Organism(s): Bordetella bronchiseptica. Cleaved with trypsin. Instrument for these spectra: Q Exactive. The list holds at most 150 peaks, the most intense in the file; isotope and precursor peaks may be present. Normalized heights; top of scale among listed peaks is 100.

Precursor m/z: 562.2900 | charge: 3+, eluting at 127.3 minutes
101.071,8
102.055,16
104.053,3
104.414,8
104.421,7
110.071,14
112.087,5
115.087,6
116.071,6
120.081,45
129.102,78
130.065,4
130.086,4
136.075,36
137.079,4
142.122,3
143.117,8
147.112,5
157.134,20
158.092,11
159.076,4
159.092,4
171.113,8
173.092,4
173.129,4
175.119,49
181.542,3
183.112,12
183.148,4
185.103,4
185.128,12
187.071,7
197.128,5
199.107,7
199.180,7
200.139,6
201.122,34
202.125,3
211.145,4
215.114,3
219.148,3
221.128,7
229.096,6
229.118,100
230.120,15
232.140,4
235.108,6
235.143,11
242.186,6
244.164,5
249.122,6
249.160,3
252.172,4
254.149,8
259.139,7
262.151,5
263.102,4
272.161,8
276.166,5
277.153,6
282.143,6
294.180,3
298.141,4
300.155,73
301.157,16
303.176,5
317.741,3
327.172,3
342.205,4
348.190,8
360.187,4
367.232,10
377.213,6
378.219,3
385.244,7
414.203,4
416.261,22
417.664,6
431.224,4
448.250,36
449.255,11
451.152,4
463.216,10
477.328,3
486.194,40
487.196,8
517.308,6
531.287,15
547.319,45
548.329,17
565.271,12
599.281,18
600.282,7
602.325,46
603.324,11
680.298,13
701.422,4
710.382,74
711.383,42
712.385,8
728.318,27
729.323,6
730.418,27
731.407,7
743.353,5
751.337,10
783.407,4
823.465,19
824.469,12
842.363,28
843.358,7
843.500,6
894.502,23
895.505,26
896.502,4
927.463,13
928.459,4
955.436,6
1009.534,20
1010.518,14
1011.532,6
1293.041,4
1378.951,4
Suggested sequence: [+27.9949]-RGEDIENLKADLQR
Reliability: 0.85
Modifications: formylation on the N-terminus; Theoretical neutral mass: 1683.8540 Da; Error: -3.5 ppm; Intensity explained: 28%; Cleavages seen: 11 of 13; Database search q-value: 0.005; Source protein: Small ribosomal subunit protein uS3 (rpsC, Q7WRB9); Precursor neutral mass: 1683.848 Da; Residues whose order the peaks leave open: G2-D4
Peak identities:
300.16: int(ADL)
175.12: y1
602.33: y5
486.19: b4
842.36: b7
730.42: y6
728.32: b6
416.26: y3
599.28: b5
102.06: imm E
301.16: int(ADL) M+1
531.29: y4
158.09: y1-NH3
603.32: y5 M+1
101.07: imm Q
487.20: b4 M+1
600.28: b5 M+1
955.44: b8
729.32: b6 M+1
843.50: y7
112.09: imm R-NH3
303.18: y2
185.10: b1